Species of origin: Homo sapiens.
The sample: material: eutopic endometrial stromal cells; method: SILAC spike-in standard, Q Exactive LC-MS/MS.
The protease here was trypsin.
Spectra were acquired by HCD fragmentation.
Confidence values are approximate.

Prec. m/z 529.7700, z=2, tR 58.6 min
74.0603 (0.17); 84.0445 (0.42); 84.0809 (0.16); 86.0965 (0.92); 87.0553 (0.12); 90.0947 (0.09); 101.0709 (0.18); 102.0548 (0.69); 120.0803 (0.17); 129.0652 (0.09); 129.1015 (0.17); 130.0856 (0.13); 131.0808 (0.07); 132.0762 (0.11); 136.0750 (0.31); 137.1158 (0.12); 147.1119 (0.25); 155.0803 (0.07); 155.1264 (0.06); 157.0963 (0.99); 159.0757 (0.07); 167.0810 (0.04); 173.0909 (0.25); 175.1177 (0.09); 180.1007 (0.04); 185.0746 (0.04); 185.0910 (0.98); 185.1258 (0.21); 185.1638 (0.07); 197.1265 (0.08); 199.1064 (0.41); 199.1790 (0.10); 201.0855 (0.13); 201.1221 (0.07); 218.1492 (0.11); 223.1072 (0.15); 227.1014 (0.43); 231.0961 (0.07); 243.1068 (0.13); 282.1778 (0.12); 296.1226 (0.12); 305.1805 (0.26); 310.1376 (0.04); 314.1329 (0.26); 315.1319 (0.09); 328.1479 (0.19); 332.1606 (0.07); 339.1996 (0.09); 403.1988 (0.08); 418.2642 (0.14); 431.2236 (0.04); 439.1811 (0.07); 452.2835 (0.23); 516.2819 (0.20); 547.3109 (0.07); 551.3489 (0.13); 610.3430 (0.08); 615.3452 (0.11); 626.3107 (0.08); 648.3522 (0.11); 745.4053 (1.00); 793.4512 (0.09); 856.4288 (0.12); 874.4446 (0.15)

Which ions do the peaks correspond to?
147.1119 (y1 +K), 218.1492 (y2 +A), 305.1805 (y3 +S), 418.2642 (y4 +I), 547.3109 (y5 +E), 648.3522 (y6 +T), 745.4053 (y7 +P), 874.4446 (y8 +E), 185.0910 (b2 +SP), 314.1329 (b3 +E), 129.1015 (y1-18), 130.0856 (y1-17), 201.1221 (y2-17), 856.4288 (y8-18), 167.0810 (b2-18), 296.1226 (b3-18), 157.0963 (a2), 131.0808 (SA-28 internal), 159.0757 (SA internal), 199.1064 (PT internal), 227.1014 (PE internal), 231.0961 (TE internal), 310.1376 (EPT-18 internal), 328.1479 (EPT internal), 74.0603 (T immonium), 84.0445 (E-18 immonium), 84.0809 (K-17 immonium), 86.0965 (L/I immonium), 102.0548 (E immonium)

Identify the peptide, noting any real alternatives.
SPEPTEISAK
Confidence: confident

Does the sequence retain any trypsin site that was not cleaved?
None were missed.

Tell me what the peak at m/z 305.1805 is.
m/z 305.1805 represents y3, namely the last 3 residues (SAK), charge 1+.

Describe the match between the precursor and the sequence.
The calculated m/z comes out at 529.7719, for an error of -3.5 ppm.

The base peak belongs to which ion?
The signal at m/z 745.4053 is annotated y7: the last 7 residues (PTEISAK), charge 1+.